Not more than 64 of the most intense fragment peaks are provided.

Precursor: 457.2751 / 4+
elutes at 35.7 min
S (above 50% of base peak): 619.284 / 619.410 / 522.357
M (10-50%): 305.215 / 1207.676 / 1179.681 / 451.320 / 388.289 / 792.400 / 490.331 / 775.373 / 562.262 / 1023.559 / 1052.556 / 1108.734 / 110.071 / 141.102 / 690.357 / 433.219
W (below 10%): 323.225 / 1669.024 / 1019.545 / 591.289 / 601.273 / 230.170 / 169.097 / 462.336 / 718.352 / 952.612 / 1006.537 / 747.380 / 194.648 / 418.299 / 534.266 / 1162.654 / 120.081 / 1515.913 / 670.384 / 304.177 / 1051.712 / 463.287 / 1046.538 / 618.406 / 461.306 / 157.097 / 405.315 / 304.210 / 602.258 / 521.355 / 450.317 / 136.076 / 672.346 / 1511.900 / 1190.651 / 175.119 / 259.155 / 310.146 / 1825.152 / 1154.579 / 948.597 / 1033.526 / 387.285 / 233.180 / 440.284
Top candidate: RFEEGVGK[TMTpro]PAK[TMTpro]
Confidence: confident, 99%
Modifications: a TMTpro tag on K8 and a TMTpro tag on K11
Elemental formula: C70[13C]14H138N18[15N]4O22
Error: +0.3 ppm
Matched intensity: 73%
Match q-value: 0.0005
From protein: Exocyst complex component 8 (Exoc8, O54924)
Protein positions: 683-693
Organism: Rattus norvegicus
Neutral mass: 1825.071 Da
Peak assignments: 619.284 -> b5, 619.410 -> y3, 522.357 -> y2, 305.215 -> intact tag, 1207.676 -> b8, 1179.681 -> a8, 451.320 -> y1, 490.331 -> int GK[TMTpro], 775.373 -> b7, 562.262 -> b4, 1108.734 -> y5, 141.102 -> int PA-CO, 690.357 -> a6, 433.219 -> b3, 591.289 -> a5, 601.273 -> b5-H2O, 169.097 -> int PA, 462.336 -> int GK[TMTpro]-CO, 718.352 -> b6, 747.380 -> a7, 534.266 -> a4, 120.081 -> imm F, 304.177 -> b2, 1051.712 -> y4, 157.097 -> int GV, 602.258 -> b5-NH3, 1190.651 -> b8-NH3, 310.146 -> b5 2+

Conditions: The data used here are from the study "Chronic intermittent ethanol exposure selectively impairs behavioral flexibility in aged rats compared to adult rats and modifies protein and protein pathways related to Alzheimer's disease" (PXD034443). Organism(s): Rattus norvegicus. The sample: material: hippocampus; time: young adult (8 weeks old at start); tmt mix: ethanol gavage and water gavage rats; fraction: 1. The enzyme used for digestion was trypsin. Acquisition was done on Q Exactive HF.